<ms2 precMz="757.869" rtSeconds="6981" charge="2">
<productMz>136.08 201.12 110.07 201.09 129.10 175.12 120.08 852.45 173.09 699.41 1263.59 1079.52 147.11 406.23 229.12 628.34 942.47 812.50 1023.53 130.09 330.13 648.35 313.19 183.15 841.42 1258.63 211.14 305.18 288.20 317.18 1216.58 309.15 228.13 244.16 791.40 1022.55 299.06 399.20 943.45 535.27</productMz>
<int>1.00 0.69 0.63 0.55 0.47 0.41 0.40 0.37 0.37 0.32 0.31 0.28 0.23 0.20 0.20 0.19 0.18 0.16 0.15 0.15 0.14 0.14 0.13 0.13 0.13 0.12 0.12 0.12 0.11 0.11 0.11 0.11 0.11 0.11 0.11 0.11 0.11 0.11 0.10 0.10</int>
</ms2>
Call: AEEYGIGFLETSAK (99%)
Elemental formula: C68H103N15O24; Share of listed intensity explained: 54%; Backbone bonds with an ion: 9 of 13; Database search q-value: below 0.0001
Labelled peaks:
- 136.08: imm(Y)
- 201.12: y2-NH3
- 201.09: b2
- 129.10: y1-H2O
- 120.08: imm(F)
- 852.45: y8
- 173.09: a2
- 147.11: y1
- 406.23: y4
- 130.09: y1-NH3
- 330.13: b3
- 648.35: y6
- 305.18: y3
- 228.13: internal-GIG
- 1022.55: y10
- 535.27: y5

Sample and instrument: This one is from Schistosoma mansoni. Digestion was done with trypsin.